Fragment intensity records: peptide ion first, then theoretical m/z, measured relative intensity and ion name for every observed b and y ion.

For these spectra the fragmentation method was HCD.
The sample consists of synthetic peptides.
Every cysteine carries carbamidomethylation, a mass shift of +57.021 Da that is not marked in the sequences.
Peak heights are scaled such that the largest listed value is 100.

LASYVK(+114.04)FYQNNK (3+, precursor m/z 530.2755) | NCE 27
147.11(10%) y1|185.13(63%) b2|261.16(14%) y2|272.16(8%) b3|333.66(5%) y5++|
375.20(29%) y3|435.22(5%) b4|503.26(40%) y4|528.27(45%) y7++|534.29(5%) b5|
577.80(51%) y8++|659.33(17%) y9++|664.84(2%) b10++|666.32(78%) y5|702.85(52%) y10++|
721.86(2%) b11++|738.37(36%) y11++|776.43(5%) b6|813.39(100%) y6|923.50(3%) b7|
1055.53(48%) y7|1154.60(14%) y8

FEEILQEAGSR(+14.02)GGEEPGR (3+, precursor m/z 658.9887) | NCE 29
277.12(34%) b2|329.19(8%) y3|406.16(30%) b3|458.24(2%) y4|479.74(2%) y9++|
508.25(9%) y10++|519.24(10%) b4|543.77(17%) y11++|608.29(27%) y12++|632.33(2%) b5|
672.32(63%) y13++|701.32(3%) y7|728.86(100%) y14++|785.40(40%) y15++|849.92(81%) y16++|
914.45(13%) y17++

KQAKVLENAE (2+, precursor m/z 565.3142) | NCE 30
148.06(62%) y1|219.10(62%) y2|328.20(33%) b3|333.14(26%) y3|399.25(19%) b7++|
462.18(21%) y4|491.79(100%) b9++|555.36(29%) b5|575.27(16%) y5|668.45(36%) b6|
797.49(62%) b7|873.47(81%) y8|911.53(26%) b8|982.57(17%) b9|1001.53(53%) y9

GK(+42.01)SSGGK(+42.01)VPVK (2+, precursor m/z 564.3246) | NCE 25
147.11(4%) y1|228.13(59%) b2|315.17(20%) b3|343.23(33%) y3|402.20(2%) b4|
442.30(5%) y4|450.76(2%) y9++|459.22(2%) b5|535.81(4%) y10++|612.41(1%) y5|
669.43(7%) y6|686.35(3%) b7|726.45(22%) y7|785.42(12%) b8|813.48(32%) y8|
900.51(100%) y9|981.54(3%) b10

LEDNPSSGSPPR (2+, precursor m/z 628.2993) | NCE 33
175.12(5%) y1|243.13(36%) b2|272.17(5%) y2|358.16(17%) b3|369.22(39%) y3|
392.70(31%) y8++|449.72(3%) y9++|456.26(8%) y4|472.20(11%) b4|513.28(31%) y5|
569.26(2%) b5|600.31(25%) y6|687.34(26%) y7|784.39(100%) y8|887.37(1%) b9|
898.44(17%) y9|1013.46(36%) y10|1142.51(5%) y11

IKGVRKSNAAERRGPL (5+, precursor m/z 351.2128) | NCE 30
229.15(3%) y2|299.69(11%) y5++|364.21(3%) y6++|399.73(12%) y7++|400.23(5%) y11+++|
435.25(13%) y8++|442.28(1%) y4|452.26(2%) y12+++|485.28(6%) y13+++|492.27(5%) y9++|
504.29(100%) y14+++|535.79(5%) y10++|599.84(4%) y11++

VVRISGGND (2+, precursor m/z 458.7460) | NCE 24
134.04(30%) y1|199.14(38%) b2|248.09(13%) y2|305.11(5%) y3|335.21(2%) b7++|
355.25(30%) b3|359.68(4%) y7++|362.13(7%) y4|392.23(15%) b8++|409.21(3%) y8++|
449.16(7%) y5|468.33(21%) b4|555.36(28%) b5|562.25(11%) y6|612.38(15%) b6|
669.40(25%) b7|718.35(100%) y7|783.45(20%) b8|817.42(16%) y8

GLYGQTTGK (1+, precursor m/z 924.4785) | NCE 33
147.11(5%) y1|171.11(6%) b2|204.13(34%) y2|305.18(57%) y3|334.18(21%) b3|
391.20(19%) b4|406.23(100%) y4|519.26(10%) b5|534.29(18%) y5|591.31(73%) y6|
620.30(15%) b6|721.35(7%) b7|754.37(66%) y7|778.37(3%) b8|867.46(4%) y8

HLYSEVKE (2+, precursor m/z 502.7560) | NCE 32
148.06(10%) y1|251.15(100%) b2|276.16(63%) y2|375.22(19%) y3|414.21(22%) b3|
429.23(4%) b7++|501.25(10%) b4|591.30(8%) y5|630.29(55%) b5|729.36(48%) b6|
754.36(32%) y6|857.45(3%) b7|867.45(16%) y7

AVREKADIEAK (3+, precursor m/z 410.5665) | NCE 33
147.11(100%) y1|171.11(19%) b2|218.15(88%) y2|327.21(27%) b3|328.20(31%) b6++|
347.19(24%) y3|385.71(56%) b7++|442.25(17%) b8++|456.26(26%) b4|460.28(36%) y4|
506.77(14%) b9++|530.29(24%) y9++|575.30(42%) y5|579.83(16%) y10++|584.35(46%) b5|
646.34(19%) y6|655.39(29%) b6|770.42(53%) b7

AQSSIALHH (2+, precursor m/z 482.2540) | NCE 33
156.08(53%) y1|200.10(70%) b2|287.14(9%) b3|293.14(42%) y2|295.67(2%) y5++|
406.22(17%) y3|446.74(2%) y8++|477.26(38%) y4|590.34(15%) y5|677.37(26%) y6|
764.40(100%) y7

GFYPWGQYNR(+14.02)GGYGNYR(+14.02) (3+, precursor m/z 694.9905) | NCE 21
189.13(1%) y1|205.10(7%) b2|368.16(14%) b3|465.21(2%) b4|624.30(3%) y10++|
686.33(2%) y5|688.33(3%) y11++|716.84(12%) y12++|800.37(1%) y7|809.88(8%) y13++|
858.41(100%) y14++|939.94(8%) y15++

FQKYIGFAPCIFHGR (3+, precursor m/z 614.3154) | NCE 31
175.12(11%) y1|185.10(2%) y3++|232.14(10%) y2|258.64(3%) y4++|276.13(26%) b2|
369.20(15%) y3|395.19(6%) y6++|404.23(4%) b3|442.74(2%) b7++|443.72(100%) y7++|
478.26(1%) b8++|479.24(16%) y8++|516.27(34%) y4|552.77(2%) y9++|567.29(14%) b4|
581.28(9%) y10++|629.35(27%) y5|637.83(9%) y11++|680.38(16%) b5|719.36(7%) y12++|
737.40(6%) b6|783.41(19%) y13++|789.38(24%) y6|884.47(7%) b7|886.44(79%) y7|
955.50(11%) b8|957.47(12%) y8|1104.54(3%) y9|1161.56(12%) y10|1274.65(3%) y11|
1325.67(1%) b11|1437.71(1%) y12

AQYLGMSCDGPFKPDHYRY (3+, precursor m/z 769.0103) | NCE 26
200.10(65%) b2|338.18(2%) y2|363.17(38%) b3|476.25(4%) b4|501.25(3%) y3|
533.27(2%) b5|638.30(17%) y4|640.31(12%) y10++|697.83(2%) y11++|777.84(6%) y12++|
821.36(22%) y13++|850.38(21%) y6|886.88(12%) y14++|915.39(100%) y15++|971.93(52%) y16++|
1053.46(82%) y17++|1279.62(12%) y10